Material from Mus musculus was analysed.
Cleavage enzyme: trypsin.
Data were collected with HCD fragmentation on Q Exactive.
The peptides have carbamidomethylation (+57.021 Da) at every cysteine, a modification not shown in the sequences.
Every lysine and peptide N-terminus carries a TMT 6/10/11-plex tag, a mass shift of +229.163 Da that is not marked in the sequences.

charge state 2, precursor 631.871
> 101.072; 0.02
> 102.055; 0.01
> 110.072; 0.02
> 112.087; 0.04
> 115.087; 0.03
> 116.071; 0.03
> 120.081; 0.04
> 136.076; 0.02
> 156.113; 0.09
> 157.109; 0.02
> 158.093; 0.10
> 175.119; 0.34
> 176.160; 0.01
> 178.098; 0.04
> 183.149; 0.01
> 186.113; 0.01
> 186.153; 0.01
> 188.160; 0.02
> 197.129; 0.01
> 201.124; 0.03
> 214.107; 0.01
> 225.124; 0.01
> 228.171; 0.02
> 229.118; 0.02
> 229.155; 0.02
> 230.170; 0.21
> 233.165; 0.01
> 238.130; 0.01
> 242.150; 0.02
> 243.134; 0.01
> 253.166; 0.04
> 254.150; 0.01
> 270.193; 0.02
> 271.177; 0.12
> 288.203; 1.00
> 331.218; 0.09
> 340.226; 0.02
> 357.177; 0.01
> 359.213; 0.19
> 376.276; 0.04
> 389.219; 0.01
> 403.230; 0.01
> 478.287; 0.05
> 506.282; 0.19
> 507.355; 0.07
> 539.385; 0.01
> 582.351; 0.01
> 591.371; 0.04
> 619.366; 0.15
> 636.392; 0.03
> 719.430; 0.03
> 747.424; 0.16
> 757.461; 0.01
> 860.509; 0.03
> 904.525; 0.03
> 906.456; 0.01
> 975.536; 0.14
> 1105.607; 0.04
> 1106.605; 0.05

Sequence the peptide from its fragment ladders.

Taking the precursor at m/z 631.871 with its charge of 2+, we get a neutral mass of 1261.727 Da.

y ladder from the C-terminus, baseline water + proton = 19.018:
y1 175.119: +156.101 = R
y2 288.203: +113.084 = L/I
y3 403.230: +115.027 = D
y ion 757.461: +354.231 = a gap of unknown composition
y ion 904.525: +147.064 = F
End of the y ladder to MH+: 358.21 = E with the terminal +229.16

b series from the N-terminal end, starting value H+ (1.007):
b1 359.213: +358.206 = E with the terminal +229.16
b2 506.282: +147.069 = F
b3 619.366: +113.084 = L/I
b4 747.424: +128.058 = Q
b5 860.509: +113.085 = L/I
b6 975.536: +115.027 = D
Gap from the last b ion to MH+ - H2O: 269.19 = a gap that could be L/I + R

Match: EFLQIDLR, calculated mass 1261.723 Da. The mass differences alone cannot distinguish L from I.

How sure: very high, 99%
Identified fragments: 175.119 y1, 288.203 y2, 403.230 y3, 757.461 y6, 904.525 y7, 359.213 b1, 506.282 b2, 619.366 b3, 747.424 b4, 860.509 b5, 975.536 b6, 157.109 y1-18, 158.093 y1-17, 270.193 y2-18, 271.177 y2-17, 331.218 a1, 478.287 a2, 591.371 a3, 719.430 a4, 201.124 internal ID-28, 229.118 internal ID, 242.150 internal LQ, 357.177 internal QID, 389.219 internal FLQ, 101.072 immonium Q, 102.055 immonium E, 112.087 immonium R-17, 120.081 immonium F, 230.170 whole tag